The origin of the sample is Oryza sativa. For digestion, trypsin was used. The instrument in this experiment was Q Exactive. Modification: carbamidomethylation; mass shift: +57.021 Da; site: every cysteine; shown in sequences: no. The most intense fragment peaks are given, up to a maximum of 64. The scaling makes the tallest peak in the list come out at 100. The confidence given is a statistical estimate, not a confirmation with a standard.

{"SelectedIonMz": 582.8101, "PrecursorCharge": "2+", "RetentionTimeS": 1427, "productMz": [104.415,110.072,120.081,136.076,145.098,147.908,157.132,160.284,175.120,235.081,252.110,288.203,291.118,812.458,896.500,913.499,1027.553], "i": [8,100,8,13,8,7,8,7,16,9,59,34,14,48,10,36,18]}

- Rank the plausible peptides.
  HNTPGQLELR, confident, 99%

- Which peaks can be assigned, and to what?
  175.120 is y1, 288.203 is y2, 812.458 is y7, 913.499 is y8, 1027.553 is y9, 252.110 is b2, 235.081 is b2-17, 110.072 is Imm-H

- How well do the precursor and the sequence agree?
  Using the theoretical m/z of 582.8096, one obtains an error of +0.8 ppm.

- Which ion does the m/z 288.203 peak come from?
  At m/z 288.203 the ion is y2, which denotes the last 2 residues (LR), charge 1+.

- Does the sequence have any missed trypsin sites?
  There are none.